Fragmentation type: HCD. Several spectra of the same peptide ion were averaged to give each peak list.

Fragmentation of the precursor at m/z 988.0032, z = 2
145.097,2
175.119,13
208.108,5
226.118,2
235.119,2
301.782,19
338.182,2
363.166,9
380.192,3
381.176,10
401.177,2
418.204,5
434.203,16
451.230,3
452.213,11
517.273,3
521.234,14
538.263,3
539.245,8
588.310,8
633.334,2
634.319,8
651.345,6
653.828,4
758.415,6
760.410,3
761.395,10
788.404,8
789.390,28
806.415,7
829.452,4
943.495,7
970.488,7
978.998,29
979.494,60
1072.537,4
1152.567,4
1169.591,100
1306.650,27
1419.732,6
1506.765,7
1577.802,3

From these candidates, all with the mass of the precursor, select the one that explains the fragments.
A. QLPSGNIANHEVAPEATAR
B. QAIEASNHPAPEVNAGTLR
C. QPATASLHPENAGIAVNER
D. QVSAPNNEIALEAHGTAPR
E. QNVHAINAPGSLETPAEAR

Answer: C

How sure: 0.99
Marked peaks:
* 1169.591 = y11
* 979.494 = prec-NH3^2
* 978.998 = prec-H2O^2
* 1306.650 = y12
* 175.119 = y1
* 452.213 = b5-NH3
* 381.176 = b4-NH3
* 788.404 = b8-H2O
* 539.245 = b6-NH3
* 588.310 = y5
* 1506.765 = y14
* 943.495 = y9
* 806.415 = b8
* 651.345 = b7-H2O
* 758.415 = y7
* 1419.732 = y13
* 418.204 = y3
* 208.108 = b2-H2O
* 829.452 = y8
* 1072.537 = y10
* 653.828 = y12^2
* 1152.567 = y11-NH3
* 1577.802 = y15
* 380.192 = b4-H2O
* 517.273 = y4
* 538.263 = b6-H2O
* 451.230 = b5-H2O
* 401.177 = y3-NH3
* 226.118 = b2
* 235.119 = internal HP
* 338.182 = internal SLH